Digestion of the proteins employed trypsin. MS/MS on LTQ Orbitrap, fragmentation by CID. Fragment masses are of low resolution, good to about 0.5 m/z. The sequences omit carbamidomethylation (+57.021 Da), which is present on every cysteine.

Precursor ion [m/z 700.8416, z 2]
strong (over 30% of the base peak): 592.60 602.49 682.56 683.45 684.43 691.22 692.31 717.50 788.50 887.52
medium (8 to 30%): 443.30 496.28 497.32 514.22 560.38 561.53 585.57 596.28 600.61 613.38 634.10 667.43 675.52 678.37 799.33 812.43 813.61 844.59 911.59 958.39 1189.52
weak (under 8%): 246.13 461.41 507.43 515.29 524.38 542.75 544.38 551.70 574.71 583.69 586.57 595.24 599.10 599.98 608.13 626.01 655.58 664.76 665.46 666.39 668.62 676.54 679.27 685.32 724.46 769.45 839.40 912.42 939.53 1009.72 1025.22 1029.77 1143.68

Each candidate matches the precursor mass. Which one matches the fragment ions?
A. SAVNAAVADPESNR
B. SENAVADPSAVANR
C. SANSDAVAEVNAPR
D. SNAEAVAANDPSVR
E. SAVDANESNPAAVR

A: SAVNAAVADPESNR. Counting the matched b and y ions gives 13 for A, 1 for B, 1 for C, 1 for D and 1 for E.

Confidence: almost certain
Marked peaks:
| m/z | ion |
|---|---|
| 443.30 | b5 |
| 496.28 | b6-H2O |
| 497.32 | b6-NH3 |
| 514.22 | b6 |
| 595.24 | b7-H2O |
| 596.28 | b7-NH3 |
| 602.49 | y5 |
| 613.38 | b7 |
| 666.39 | b8-H2O |
| 667.43 | b8-NH3 |
| 668.62 | b8-NH3 isotope |
| 717.50 | y6 |
| 788.50 | y7 |
| 799.33 | b9 |
| 887.52 | y8 |
| 958.39 | y9 |
| 1143.68 | y11 |